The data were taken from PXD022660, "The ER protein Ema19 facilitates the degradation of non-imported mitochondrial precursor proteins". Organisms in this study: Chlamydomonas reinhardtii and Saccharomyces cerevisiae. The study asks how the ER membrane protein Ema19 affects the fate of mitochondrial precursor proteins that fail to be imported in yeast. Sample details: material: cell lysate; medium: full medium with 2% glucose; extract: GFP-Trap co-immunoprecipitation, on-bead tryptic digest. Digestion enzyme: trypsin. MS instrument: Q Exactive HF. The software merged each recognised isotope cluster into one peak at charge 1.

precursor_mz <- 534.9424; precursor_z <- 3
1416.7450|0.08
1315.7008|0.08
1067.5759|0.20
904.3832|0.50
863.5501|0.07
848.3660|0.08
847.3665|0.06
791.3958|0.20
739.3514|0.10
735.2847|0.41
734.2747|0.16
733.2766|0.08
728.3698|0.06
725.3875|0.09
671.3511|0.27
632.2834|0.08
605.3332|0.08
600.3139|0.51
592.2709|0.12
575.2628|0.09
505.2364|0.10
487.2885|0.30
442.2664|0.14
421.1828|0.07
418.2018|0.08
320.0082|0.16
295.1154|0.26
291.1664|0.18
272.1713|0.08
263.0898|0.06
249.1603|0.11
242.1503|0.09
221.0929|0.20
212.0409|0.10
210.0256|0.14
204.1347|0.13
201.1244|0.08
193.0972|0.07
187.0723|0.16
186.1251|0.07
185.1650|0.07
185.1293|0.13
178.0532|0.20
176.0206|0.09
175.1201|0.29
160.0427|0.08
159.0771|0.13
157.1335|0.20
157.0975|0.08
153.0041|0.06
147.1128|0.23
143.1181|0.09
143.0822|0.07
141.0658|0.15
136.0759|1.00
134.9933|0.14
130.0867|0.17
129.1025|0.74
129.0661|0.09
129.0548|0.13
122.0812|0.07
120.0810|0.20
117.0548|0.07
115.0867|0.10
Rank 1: ADTTFDKVTHPVSGK (99%)
Modifications: none
Molecular formula: C70H111N19O24
Calculated monoisotopic mass: 1601.8049 Da
Error: +0.3 ppm
Bond coverage: 8 of 14
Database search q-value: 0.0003
Organism: Saccharomyces cerevisiae
Residues the ladder does not order: A1-D2, T4-F5, D6-V8, T9-H10, P11-V12
Interpreted peaks: Imm-F (120.0810), y1-H2O (129.1025), y1-NH3 (130.0867), y1 (147.1128), a2 (159.0771), y2-H2O (186.1251), b2 (187.0723), y2 (204.1347), y3 (291.1664), y5 (487.2885), y7 (725.3875), y10 (1067.5759), y12 (1315.7008), y13 (1416.7450)